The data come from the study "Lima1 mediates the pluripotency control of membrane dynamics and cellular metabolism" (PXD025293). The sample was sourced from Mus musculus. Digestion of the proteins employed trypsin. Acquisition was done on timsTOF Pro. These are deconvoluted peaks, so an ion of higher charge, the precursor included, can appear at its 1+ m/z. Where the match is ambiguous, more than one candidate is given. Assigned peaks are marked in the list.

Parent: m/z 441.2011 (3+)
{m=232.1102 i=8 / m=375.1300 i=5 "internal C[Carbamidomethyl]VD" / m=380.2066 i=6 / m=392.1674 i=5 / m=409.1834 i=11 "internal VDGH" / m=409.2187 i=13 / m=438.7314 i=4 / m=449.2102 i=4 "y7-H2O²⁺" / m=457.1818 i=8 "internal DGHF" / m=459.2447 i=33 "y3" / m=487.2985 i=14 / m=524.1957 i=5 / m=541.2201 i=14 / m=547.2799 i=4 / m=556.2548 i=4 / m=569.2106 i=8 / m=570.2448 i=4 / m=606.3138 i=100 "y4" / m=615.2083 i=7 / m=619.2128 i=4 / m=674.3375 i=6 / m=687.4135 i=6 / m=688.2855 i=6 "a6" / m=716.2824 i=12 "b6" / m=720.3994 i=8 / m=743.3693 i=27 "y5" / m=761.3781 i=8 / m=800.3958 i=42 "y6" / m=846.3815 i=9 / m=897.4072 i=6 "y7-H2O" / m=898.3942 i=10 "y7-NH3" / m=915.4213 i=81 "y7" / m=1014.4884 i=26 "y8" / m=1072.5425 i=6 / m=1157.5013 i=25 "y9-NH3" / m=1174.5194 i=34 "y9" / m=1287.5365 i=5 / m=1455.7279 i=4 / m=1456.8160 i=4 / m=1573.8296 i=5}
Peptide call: FC[Carbamidomethyl]VDGHFFHR
Posterior probability: 0.99
Alternatives: n/a
Modified residues: carbamidomethylation on C2
Elemental formula: C61H80N18O14S
Theoretical neutral mass: 1320.5822 Da
Cleavages seen: 7 of 9
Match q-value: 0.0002
Source protein: [F-actin]-monooxygenase MICAL1 (Mical1, Q8VDP3)
Species: Mus musculus
Measured neutral mass: 1320.581 Da
Order not shown by the fragments: F8-R10